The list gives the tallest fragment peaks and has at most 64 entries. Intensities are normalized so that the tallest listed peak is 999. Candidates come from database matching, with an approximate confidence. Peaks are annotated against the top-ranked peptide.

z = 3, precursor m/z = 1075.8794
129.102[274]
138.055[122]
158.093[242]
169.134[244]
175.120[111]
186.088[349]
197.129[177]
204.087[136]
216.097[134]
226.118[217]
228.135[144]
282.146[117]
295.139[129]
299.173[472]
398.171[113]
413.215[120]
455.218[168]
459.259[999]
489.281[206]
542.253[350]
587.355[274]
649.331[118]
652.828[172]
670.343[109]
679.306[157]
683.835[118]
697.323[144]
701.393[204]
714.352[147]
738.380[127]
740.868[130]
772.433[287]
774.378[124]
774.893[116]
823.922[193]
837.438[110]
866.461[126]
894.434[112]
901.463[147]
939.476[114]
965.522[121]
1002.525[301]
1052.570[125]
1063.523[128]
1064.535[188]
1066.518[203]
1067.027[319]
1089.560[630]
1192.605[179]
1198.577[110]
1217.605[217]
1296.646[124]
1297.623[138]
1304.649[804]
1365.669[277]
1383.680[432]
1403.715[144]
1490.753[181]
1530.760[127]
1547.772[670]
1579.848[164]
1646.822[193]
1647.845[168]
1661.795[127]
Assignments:
459.259	y4
1304.649	y12
1547.772	y15
1089.560	y10
299.173	b3
1383.680	b13
542.253	b5
186.088	b2
1002.525	y9
772.433	y7
1365.669	b13-H2O
129.102	y1-H2O
587.355	y5
169.134	internal-PV-CO
158.093	a2
1217.605	y11
701.393	y6
823.922	y16 2+
1646.822	y16
1490.753	y14
1192.605	y23 2+
197.129	internal-PV
652.828	y12 2+
455.218	internal-PIED
714.352	b7
901.463	y8
697.323	b7-NH3
1403.715	y13
228.135	internal-LN
216.097	internal-SQ
740.868	b14 2+
1530.760	y15-NH3
1052.570	b10
774.378	y15 2+
1296.646	b12
413.215	b4
683.835	b13-NH3 2+
282.146	b3-NH3
Candidates:
1. NALNETAKPIEDSPVVGSVSQSTEANKPSQK (99%)
Molecular formula: C135H225N39O52
Calculated mass: 3224.6161 Da
Precursor mass error: +0.1 ppm
Explained intensity: 73%
Bond coverage: 23 of 30
From protein: E3 SUMO-protein ligase RanBP2 (Nup358, A0A0B4K7J2)
Position in protein: 2144-2174
Protein's organism: Drosophila melanogaster
Precursor neutral mass: 3224.616 Da

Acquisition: Organism of origin: Drosophila melanogaster. Digestion: trypsin.